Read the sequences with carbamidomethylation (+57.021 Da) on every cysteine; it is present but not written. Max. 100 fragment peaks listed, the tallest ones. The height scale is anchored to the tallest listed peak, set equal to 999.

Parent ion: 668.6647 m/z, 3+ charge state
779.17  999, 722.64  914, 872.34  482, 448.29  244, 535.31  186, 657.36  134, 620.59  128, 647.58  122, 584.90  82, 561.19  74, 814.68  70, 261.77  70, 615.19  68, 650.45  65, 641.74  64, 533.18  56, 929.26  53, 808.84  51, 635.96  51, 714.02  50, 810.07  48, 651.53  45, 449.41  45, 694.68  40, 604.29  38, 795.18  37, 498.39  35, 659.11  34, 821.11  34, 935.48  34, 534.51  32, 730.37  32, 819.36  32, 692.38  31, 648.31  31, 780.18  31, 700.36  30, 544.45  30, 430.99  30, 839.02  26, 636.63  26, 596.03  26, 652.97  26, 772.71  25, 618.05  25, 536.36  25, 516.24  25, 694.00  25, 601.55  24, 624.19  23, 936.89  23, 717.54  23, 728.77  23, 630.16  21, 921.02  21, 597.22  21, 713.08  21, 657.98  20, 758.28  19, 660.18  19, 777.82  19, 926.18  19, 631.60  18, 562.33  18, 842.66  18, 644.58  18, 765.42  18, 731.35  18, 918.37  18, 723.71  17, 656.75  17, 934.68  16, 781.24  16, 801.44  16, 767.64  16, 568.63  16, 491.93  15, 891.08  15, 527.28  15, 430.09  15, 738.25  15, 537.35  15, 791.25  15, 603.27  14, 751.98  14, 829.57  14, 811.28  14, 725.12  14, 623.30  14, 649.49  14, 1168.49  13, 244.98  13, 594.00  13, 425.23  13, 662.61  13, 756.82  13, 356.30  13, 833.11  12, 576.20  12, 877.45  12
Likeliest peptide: M[Oxidation]NWIGFAVSQHLNANASK
Reliability: 98%
PTMs: oxidation on M1; Formula: C88H134N26O26S; Calculated monoisotopic mass: 2002.9683 Da; Mass error: +2.0 ppm; Matched intensity: 58%; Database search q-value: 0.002; Observed mass: 2002.972 Da; Order not shown by the fragments: M1-N2, S9-L12, N13-K18
Assigned peaks: 448.29 [b3], 449.41 [b3 iso1], 535.31 [y10²⁺], 561.19 [b4], 562.33 [b4 iso1], 584.90 [y11²⁺], 604.29 [y6], 620.59 [y12²⁺], 694.00 [y13²⁺], 722.64 [y14²⁺], 779.17 [y15²⁺], 819.36 [b7-NH3], 872.34 [y16²⁺], 935.48 [b8]

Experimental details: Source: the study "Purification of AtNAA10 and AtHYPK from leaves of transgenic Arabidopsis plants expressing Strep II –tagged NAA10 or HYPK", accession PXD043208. The sample derives from Arabidopsis thaliana. Experimental condition: material: leaf; time: 6 weeks after germination; medium: soil, short-day; extract: Strep-Tactin XT affinity pull-down eluate. The proteins had been digested by trypsin. Acquisition: CID on Q Exactive HF. Low-resolution MS/MS; allow 0.5 m/z on fragment masses.